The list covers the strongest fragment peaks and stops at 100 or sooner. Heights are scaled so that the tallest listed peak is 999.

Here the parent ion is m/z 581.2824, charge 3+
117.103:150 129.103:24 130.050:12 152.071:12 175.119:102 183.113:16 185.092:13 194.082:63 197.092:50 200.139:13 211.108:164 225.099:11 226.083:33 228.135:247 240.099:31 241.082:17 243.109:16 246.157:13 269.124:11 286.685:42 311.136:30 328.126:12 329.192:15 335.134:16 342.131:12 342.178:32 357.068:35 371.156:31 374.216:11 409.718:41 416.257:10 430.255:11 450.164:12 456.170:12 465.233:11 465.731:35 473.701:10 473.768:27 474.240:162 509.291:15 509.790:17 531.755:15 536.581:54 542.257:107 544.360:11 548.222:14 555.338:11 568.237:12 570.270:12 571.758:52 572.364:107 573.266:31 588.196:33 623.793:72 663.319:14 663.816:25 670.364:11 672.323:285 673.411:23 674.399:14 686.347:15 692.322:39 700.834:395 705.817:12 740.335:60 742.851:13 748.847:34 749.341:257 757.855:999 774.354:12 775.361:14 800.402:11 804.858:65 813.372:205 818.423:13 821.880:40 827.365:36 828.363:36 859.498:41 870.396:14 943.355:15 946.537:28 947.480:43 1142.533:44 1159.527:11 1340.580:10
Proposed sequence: VQNGPSPDEMDIQRR (confidence 99%)
Formula: C70H116N24O26S; Precursor error: +2.3 ppm; Explained intensity: 71%; Backbone bonds with an ion: 10 of 14; Order not fixed by the main ion series: S6-P7, M10-D11, I12-R14
Matched peaks: 175.119 y1; 572.364 y4; 286.685 y4++; 818.423 y6; 409.718 y6++; 947.480 y7; 474.240 y7++; 531.755 y8++; 623.793 y10++; 672.323 y11++; 700.834 y12++; 757.855 y13++; 821.880 y14++; 228.135 b2; 342.178 b3; 555.338 y4-NH3; 670.364 y5-NH3; 465.233 y7-H2O++; 465.731 y7-NH3++; 1142.533 y9-NH3; 663.816 y11-NH3++; 692.322 y12-NH3++; 748.847 y13-H2O++; 749.341 y13-NH3++; 813.372 y14-NH3++; 211.108 b2-NH3; 775.361 b14-H2O++; 200.139 a2; 185.092 PS internal; 243.109 QN internal; 269.124 NGP internal; 342.131 PDE internal; 588.196 PDEMD internal

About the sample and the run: The sample is from Homo sapiens. Fragmentation method: HCD.